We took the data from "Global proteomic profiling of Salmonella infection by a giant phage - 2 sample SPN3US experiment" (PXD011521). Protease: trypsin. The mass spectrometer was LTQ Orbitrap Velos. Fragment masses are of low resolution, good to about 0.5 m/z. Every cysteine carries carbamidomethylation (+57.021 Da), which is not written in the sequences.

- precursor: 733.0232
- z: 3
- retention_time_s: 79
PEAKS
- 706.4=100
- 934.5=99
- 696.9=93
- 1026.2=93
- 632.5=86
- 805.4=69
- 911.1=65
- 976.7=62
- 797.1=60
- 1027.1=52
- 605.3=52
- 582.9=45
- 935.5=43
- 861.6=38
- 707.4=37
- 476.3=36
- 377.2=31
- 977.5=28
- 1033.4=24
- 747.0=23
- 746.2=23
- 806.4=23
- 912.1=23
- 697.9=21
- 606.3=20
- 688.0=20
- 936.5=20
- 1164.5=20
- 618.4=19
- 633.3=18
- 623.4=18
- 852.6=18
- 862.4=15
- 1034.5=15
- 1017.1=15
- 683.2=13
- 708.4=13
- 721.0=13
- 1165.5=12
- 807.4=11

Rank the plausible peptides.
DVHVPDIGSDEVEVTEVMVK (prob. 99%)

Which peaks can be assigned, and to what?
377.2 -> y3, 476.3 -> y4, 582.9 -> b11++, 605.3 -> y5, 606.3 -> y5 M+1, 623.4 -> b12-H2O++, 632.5 -> b12++, 683.2 -> y12++, 688.0 -> b13-H2O++, 696.9 -> b13++, 706.4 -> y6, 707.4 -> y6 M+1, 746.2 -> b14++, 797.1 -> b15++, 805.4 -> y7, 806.4 -> y7 M+1, 852.6 -> b16-H2O++, 861.6 -> b16++, 911.1 -> b17++, 934.5 -> y8, 935.5 -> y8 M+1, 976.7 -> b18++, 1017.1 -> b19-H2O++, 1026.2 -> b19++, 1033.4 -> y9, 1034.5 -> y9 M+1, 1164.5 -> b11, 1165.5 -> b11 M+1